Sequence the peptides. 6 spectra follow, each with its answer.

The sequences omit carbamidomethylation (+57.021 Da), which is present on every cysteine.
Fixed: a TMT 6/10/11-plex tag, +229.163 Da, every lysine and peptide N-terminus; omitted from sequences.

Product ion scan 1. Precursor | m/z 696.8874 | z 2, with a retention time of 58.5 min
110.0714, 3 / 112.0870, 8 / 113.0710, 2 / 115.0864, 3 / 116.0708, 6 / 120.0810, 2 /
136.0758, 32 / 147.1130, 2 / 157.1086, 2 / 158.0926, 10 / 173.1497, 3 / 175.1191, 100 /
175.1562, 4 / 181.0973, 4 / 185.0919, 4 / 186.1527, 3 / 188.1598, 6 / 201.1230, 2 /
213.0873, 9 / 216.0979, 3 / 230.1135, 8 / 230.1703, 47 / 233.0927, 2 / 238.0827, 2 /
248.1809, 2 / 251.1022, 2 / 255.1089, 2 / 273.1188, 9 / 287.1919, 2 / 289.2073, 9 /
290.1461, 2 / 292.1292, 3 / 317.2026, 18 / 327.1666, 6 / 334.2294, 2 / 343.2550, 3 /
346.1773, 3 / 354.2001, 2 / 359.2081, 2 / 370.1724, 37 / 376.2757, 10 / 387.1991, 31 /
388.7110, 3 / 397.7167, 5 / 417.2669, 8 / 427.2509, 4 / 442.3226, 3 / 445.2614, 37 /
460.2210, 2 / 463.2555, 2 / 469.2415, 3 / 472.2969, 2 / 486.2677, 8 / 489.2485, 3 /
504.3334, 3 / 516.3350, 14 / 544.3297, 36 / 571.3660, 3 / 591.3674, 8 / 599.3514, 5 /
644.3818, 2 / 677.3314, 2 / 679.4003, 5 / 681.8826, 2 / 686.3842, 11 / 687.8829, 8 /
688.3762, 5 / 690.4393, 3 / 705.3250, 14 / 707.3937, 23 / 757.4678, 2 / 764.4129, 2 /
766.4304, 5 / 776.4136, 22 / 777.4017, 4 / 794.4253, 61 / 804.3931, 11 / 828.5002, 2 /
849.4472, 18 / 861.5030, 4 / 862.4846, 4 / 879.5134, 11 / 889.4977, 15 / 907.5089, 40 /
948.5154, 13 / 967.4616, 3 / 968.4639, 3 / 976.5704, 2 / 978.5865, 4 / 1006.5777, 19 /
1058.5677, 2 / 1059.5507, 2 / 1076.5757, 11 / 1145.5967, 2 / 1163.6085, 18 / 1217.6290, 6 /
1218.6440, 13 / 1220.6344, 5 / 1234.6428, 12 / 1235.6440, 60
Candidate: SQVYSLVPDR
Assignment confidence: almost certain, 99%
Chemical formula: C59[13C]4H102N15[15N]O19 | Error: -0.7 ppm | Explained intensity: 71% | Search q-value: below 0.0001 | Organism: Homo sapiens | Observed mass: 1391.760 Da
Fragment annotation: 175.1191: y1; 290.1461: y2; 387.1991: y3; 486.2677: y4; 599.3514: y5; 686.3842: y6; 849.4472: y7; 948.5154: y8; 1076.5757: y9; 317.2026: b1; 445.2614: b2; 544.3297: b3; 707.3937: b4; 794.4253: b5; 907.5089: b6; 1006.5777: b7; 157.1086: y1-H2O; 158.0926: y1-NH3; 273.1188: y2-NH3; 370.1724: y3-NH3; 469.2415: y4-NH3; 1058.5677: y9-H2O; 1059.5507: y9-NH3; 427.2509: b2-H2O; 776.4136: b5-H2O; 777.4017: b5-NH3; 889.4977: b6-H2O; 289.2073: a1; 417.2669: a2; 516.3350: a3; 679.4003: a4; 766.4304: a5; 879.5134: a6; 978.5865: a7; 687.8829: p-H2O++; 688.3762: p-NH3++; 185.0919: internal-PD-CO; 201.1230: internal-SL; 213.0873: internal-PD; 233.0927: internal-YS-H2O; 251.1022: internal-YS; 463.2555: internal-VYSL; 112.0870: imm(R-NH3); 136.0758: imm(Y); 230.1703: whole tag

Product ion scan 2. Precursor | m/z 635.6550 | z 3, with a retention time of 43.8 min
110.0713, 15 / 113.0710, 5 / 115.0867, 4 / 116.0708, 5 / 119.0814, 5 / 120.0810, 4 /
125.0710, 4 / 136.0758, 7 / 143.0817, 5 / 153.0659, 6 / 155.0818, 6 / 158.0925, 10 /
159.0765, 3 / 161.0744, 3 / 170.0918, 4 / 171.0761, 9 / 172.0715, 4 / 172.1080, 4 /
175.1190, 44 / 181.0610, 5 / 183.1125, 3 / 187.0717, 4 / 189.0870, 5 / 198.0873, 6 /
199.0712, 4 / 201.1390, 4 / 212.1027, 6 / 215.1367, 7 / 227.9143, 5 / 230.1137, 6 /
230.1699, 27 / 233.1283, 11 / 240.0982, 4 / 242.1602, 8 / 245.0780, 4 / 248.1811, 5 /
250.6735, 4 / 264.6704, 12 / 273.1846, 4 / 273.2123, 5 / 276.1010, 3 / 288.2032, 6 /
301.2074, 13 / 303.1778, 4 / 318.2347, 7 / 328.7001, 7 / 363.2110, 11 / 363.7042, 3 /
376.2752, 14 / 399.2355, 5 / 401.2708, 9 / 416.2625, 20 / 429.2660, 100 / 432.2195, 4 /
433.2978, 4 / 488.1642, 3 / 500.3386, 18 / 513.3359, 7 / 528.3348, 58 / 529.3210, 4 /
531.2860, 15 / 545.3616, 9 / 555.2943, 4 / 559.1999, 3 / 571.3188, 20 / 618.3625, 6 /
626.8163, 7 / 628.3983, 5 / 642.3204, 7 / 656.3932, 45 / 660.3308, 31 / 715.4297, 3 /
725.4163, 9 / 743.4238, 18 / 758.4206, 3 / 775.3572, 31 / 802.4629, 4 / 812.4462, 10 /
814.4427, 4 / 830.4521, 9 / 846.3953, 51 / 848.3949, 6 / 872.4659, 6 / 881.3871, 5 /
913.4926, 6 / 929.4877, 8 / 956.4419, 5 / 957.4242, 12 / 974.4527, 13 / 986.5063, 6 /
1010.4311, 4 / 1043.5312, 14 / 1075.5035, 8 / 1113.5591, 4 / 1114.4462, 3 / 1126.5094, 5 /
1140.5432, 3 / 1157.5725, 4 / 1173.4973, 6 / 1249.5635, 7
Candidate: AQVQSSTQADEDQIR
Assignment confidence: almost certain, 99%
Chemical formula: C74[13C]4H130N23[15N]O31 | Error: -0.3 ppm | Explained intensity: 64% | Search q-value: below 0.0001 | Organism: Homo sapiens | Observed mass: 1903.943 Da
Fragment annotation: 175.1190: y1; 288.2032: y2; 416.2625: y3; 531.2860: y4; 660.3308: y5; 775.3572: y6; 846.3953: y7; 974.4527: y8; 1075.5035: y9; 1249.5635: y11; 301.2074: b1; 429.2660: b2; 528.3348: b3; 656.3932: b4; 743.4238: b5; 830.4521: b6; 158.0925: y1-NH3; 399.2355: y3-NH3; 642.3204: y5-H2O; 956.4419: y8-H2O; 957.4242: y8-NH3; 725.4163: b5-H2O; 812.4462: b6-H2O; 913.4926: b7-H2O; 273.2123: a1; 401.2708: a2; 500.3386: a3; 628.3983: a4; 715.4297: a5; 802.4629: a6; 159.0765: internal-AD-CO; 171.0761: internal-ST-H2O; 187.0717: internal-AD; 189.0870: internal-ST; 212.1027: internal-TQ-H2O; 230.1137: internal-TQ; 245.0780: internal-DE; 488.1642: internal-DEDQ; 230.1699: whole tag

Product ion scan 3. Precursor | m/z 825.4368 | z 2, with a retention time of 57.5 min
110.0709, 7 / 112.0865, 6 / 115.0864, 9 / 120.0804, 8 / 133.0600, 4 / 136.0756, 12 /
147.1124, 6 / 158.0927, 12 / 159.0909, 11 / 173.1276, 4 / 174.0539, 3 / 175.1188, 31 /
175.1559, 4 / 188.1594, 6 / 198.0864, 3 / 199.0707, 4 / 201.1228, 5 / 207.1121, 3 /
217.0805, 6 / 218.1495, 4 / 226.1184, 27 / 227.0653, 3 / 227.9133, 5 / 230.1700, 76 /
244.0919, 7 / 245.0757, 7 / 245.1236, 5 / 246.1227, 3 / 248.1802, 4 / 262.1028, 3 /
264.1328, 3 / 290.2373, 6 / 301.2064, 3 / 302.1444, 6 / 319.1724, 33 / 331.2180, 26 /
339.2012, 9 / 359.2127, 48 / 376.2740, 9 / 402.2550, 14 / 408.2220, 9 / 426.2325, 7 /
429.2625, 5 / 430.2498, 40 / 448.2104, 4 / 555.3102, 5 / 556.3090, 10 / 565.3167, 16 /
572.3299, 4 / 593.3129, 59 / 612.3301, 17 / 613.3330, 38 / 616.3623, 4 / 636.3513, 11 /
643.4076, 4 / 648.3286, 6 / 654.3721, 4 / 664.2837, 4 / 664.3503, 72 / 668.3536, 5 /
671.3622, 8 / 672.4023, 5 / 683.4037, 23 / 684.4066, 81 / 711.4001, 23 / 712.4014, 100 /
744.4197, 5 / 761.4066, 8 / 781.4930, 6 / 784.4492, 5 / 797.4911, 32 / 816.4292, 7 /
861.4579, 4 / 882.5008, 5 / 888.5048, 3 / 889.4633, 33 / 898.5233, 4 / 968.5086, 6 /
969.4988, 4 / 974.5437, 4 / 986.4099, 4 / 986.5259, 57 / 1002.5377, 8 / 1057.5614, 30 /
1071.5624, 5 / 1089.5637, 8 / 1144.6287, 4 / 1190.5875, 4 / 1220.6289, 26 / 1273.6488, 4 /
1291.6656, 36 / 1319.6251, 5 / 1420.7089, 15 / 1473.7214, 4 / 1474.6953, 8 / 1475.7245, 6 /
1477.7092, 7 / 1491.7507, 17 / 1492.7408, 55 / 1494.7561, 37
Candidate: EAYAPQISLEGSR
Assignment confidence: almost certain, 99%
Chemical formula: C69[13C]4H117N18[15N]O24 | Error: -2.0 ppm | Explained intensity: 51% | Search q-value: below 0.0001 | Organism: Homo sapiens | Observed mass: 1648.859 Da
Fragment annotation: 175.1188: y1; 319.1724: y3; 448.2104: y4; 648.3286: y6; 986.5259: y9; 1057.5614: y10; 1220.6289: y11; 1291.6656: y12; 359.2127: b1; 430.2498: b2; 593.3129: b3; 664.3503: b4; 761.4066: b5; 889.4633: b6; 1002.5377: b7; 158.0927: y1-NH3; 245.1236: y2-NH3; 302.1444: y3-NH3; 968.5086: y9-H2O; 969.4988: y9-NH3; 1273.6488: y12-H2O; 1071.5624: b8-H2O; 331.2180: a1; 402.2550: a2; 565.3167: a3; 636.3513: a4; 974.5437: a7; 816.4292: p-H2O++; 173.1276: internal-IS-CO; 201.1228: internal-IS; 226.1184: internal-PQ; 339.2012: internal-PQI; 426.2325: internal-PQIS; 112.0865: imm(R-NH3); 136.0756: imm(Y); 230.1700: whole tag

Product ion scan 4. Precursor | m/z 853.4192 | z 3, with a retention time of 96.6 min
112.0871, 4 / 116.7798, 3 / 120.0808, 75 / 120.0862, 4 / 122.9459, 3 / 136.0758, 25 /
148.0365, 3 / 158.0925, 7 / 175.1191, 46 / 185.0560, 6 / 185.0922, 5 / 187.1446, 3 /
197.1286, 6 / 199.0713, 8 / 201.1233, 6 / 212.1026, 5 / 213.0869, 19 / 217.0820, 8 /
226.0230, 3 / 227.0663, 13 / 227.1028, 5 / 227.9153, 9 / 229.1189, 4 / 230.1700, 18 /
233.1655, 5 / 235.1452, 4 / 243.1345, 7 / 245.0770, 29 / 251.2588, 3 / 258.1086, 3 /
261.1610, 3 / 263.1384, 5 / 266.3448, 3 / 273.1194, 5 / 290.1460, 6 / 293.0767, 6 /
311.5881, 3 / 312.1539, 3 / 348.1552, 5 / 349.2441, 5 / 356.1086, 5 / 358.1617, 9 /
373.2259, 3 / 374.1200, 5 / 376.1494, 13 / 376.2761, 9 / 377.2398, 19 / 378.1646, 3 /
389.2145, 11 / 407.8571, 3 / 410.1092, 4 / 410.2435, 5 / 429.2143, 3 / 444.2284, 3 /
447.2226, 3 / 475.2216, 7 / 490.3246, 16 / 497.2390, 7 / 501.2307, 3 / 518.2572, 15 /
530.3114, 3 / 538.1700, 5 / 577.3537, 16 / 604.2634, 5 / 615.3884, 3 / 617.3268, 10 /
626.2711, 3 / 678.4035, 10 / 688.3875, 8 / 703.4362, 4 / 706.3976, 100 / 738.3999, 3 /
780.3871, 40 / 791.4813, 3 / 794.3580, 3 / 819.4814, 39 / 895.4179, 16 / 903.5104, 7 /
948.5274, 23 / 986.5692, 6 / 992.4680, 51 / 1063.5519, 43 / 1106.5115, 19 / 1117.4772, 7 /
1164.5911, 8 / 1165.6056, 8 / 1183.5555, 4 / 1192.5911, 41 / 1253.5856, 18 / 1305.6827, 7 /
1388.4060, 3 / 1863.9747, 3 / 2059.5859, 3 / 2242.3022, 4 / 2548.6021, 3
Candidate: FLSEIEDELFNPDYVEVDR
Assignment confidence: almost certain, 99%
Chemical formula: C113[13C]4H173N24[15N]O39 | Error: -2.7 ppm | Explained intensity: 82% | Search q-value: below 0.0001 | Organism: Homo sapiens | Observed mass: 2557.236 Da
Fragment annotation: 175.1191: y1; 290.1460: y2; 389.2145: y3; 518.2572: y4; 617.3268: y5; 780.3871: y6; 895.4179: y7; 992.4680: y8; 1106.5115: y9; 1253.5856: y10; 377.2398: b1; 490.3246: b2; 577.3537: b3; 706.3976: b4; 819.4814: b5; 948.5274: b6; 1063.5519: b7; 1192.5911: b8; 1305.6827: b9; 158.0925: y1-NH3; 273.1194: y2-NH3; 501.2307: y4-NH3; 688.3875: b4-H2O; 349.2441: a1; 678.4035: a4; 791.4813: a5; 185.0922: internal-PD-CO; 199.0713: internal-SE-H2O; 201.1233: internal-LS; 212.1026: internal-NP; 213.0869: internal-PD; 217.0820: internal-SE; 227.0663: internal-ED-H2O; 229.1189: internal-VE; 233.1655: internal-LF-CO; 235.1452: internal-YV-CO; 243.1345: internal-EI; 245.0770: internal-ED; 261.1610: internal-LF; 263.1384: internal-YV; 356.1086: internal-EDE-H2O; 358.1617: internal-IED; 374.1200: internal-EDE; 376.1494: internal-PDY; 378.1646: internal-DYV; 475.2216: internal-PDYV; 604.2634: internal-PDYVE; 112.0871: imm(R-NH3); 120.0808: imm(F); 136.0758: imm(Y); 230.1700: whole tag

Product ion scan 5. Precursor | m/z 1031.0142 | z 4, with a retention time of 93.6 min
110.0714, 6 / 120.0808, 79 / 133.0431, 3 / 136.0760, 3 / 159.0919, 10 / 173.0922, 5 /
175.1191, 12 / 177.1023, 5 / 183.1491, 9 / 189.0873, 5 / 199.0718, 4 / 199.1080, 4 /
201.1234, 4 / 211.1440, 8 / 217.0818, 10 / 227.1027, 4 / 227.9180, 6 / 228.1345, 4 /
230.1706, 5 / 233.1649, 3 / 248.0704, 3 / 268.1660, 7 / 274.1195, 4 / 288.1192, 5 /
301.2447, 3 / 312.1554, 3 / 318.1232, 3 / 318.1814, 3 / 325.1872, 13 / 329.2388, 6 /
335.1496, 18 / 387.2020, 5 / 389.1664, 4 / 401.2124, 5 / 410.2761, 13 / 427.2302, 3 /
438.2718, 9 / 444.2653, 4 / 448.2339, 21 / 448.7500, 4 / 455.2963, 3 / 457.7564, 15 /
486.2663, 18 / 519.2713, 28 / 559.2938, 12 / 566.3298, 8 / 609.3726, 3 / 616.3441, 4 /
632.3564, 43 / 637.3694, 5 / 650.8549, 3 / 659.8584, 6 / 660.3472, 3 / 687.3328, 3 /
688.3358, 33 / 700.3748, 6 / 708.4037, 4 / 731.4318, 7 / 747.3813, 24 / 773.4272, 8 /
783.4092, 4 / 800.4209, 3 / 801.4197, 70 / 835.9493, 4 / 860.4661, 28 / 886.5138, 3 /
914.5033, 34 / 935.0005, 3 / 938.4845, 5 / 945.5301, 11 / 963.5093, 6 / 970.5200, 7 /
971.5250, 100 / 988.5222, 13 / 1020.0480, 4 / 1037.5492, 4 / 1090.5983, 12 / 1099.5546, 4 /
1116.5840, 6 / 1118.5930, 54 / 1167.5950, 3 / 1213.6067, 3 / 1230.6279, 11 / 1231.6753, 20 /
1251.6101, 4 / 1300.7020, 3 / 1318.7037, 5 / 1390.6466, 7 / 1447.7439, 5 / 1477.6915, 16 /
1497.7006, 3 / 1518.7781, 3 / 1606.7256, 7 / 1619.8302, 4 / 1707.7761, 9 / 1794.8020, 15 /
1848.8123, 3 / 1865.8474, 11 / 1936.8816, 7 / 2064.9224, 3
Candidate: VDDEILGFISEATPLGGIQAASTESCNQQLDLALCR
Assignment confidence: almost certain, 99%
Chemical formula: C172[13C]4H287N46[15N]O62S2 | Error: -0.5 ppm | Explained intensity: 81% | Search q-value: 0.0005 | Organism: Homo sapiens | Observed mass: 4120.028 Da
Fragment annotation: 175.1191: y1; 335.1496: y2; 448.2339: y3; 519.2713: y4; 632.3564: y5; 747.3813: y6; 860.4661: y7; 988.5222: y8; 1116.5840: y9; 1230.6279: y10; 1390.6466: y11; 1477.6915: y12; 1606.7256: y13; 1707.7761: y14; 1794.8020: y15; 1865.8474: y16; 1936.8816: y17; 1251.6101: y23++; 329.2388: b1; 444.2653: b2; 559.2938: b3; 688.3358: b4; 801.4197: b5; 914.5033: b6; 971.5250: b7; 1118.5930: b8; 1231.6753: b9; 1318.7037: b10; 1447.7439: b11; 1518.7781: b12; 1619.8302: b13; 318.1232: y2-NH3; 970.5200: y8-H2O; 1099.5546: y9-NH3; 1213.6067: y10-NH3; 1848.8123: y16-NH3; 783.4092: b5-H2O; 1300.7020: b10-H2O; 301.2447: a1; 773.4272: a5; 886.5138: a6; 1090.5983: a8; 173.0922: internal-AT; 183.1491: internal-PL-CO; 189.0873: internal-ST; 199.0718: internal-SE-H2O; 199.1080: internal-TP; 201.1234: internal-IS; 211.1440: internal-PL; 217.0818: internal-SE; 228.1345: internal-LGG; 248.0704: internal-SC; 268.1660: internal-PLG; 274.1195: internal-LC; 288.1192: internal-SEA; 318.1814: internal-LGF; 325.1872: internal-PLGG; 389.1664: internal-SEAT; 438.2718: internal-PLGGI; 566.3298: internal-PLGGIQ; 120.0808: imm(F); 133.0431: imm(C(cam)); 230.1706: whole tag

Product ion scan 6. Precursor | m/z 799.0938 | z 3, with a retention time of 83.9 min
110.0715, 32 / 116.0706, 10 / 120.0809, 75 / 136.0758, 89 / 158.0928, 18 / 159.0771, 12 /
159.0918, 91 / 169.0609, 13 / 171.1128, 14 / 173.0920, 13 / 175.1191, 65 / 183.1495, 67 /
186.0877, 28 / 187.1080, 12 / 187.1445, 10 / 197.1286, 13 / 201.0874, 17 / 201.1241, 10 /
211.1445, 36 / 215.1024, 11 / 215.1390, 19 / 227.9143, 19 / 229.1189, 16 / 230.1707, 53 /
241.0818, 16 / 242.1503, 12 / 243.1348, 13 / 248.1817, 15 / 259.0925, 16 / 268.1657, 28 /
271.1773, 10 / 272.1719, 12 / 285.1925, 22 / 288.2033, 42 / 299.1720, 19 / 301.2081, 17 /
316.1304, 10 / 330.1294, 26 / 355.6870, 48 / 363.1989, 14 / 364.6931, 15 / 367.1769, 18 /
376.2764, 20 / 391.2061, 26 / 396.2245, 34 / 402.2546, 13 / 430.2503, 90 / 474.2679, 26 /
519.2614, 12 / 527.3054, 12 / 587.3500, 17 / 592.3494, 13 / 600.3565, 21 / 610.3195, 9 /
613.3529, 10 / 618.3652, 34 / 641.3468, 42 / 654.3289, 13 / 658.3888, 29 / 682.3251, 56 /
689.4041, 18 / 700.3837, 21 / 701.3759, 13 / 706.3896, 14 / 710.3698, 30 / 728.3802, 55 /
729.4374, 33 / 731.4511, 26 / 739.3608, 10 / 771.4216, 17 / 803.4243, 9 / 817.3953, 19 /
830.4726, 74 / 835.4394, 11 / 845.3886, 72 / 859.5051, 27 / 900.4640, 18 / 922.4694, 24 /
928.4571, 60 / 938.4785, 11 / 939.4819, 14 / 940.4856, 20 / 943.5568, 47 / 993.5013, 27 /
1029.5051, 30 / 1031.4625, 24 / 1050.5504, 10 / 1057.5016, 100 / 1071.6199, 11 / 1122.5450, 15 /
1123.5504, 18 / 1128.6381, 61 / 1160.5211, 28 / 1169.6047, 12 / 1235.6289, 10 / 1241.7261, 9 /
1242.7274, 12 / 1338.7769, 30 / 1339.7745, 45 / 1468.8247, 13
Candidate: AEPNSAEEPLGQLTAALGELR
Assignment confidence: almost certain, 99%
Chemical formula: C100[13C]4H172N27[15N]O36 | Error: +0.1 ppm | Explained intensity: 44% | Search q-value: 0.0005 | Organism: Homo sapiens | Observed mass: 2394.260 Da
Fragment annotation: 175.1191: y1; 288.2033: y2; 474.2679: y4; 587.3500: y5; 658.3888: y6; 830.4726: y8; 943.5568: y9; 1071.6199: y10; 1128.6381: y11; 1241.7261: y12; 1338.7769: y13; 301.2081: b1; 430.2503: b2; 527.3054: b3; 641.3468: b4; 728.3802: b5; 928.4571: b7; 1057.5016: b8; 158.0928: y1-NH3; 271.1773: y2-NH3; 710.3698: b5-H2O; 402.2546: a2; 613.3529: a4; 700.3837: a5; 900.4640: a7; 1029.5051: a8; 242.1503: internal-ALG; 268.1657: internal-PLG; 299.1720: internal-LGQ; 330.1294: internal-AEE; 396.2245: internal-PLGQ; 230.1707: whole tag; 1242.7274: y12 13C; 1339.7745: y13 13C

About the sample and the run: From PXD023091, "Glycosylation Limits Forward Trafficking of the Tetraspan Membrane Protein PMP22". Taxon: Homo sapiens. The study asks how N-glycosylation and ER quality control factors limit plasma membrane trafficking of PMP22 and its Charcot-Marie-Tooth disease variants. Myc-tagged wild type, glycosylation-deficient N41Q and unstable L16P PMP22 were expressed in HEK293 cells and co-immunoprecipitated with anti-myc beads; interacting proteins were quantified by TMT 6-plex against mock (untagged) controls. HEK293 cells transfected with myc-PMP22 variants; anti-myc co-IP from CHAPS lysates, chloroform/methanol precipitation, trypsin digestion, TMT 6-plex labelling; MudPIT LC-MS/MS on Q Exactive HF or Exploris 480, DDA HCD. Recorded for this sample: strain: HEK293; material: cell lysate; treatment: anti-myc co-immunoprecipitation (PMP22 bait); extract: anti-myc immunoprecipitate; method: TMT 6-plex, MudPIT LC-MS/MS. The sample was digested using trypsin. Which fragmentation method? HCD.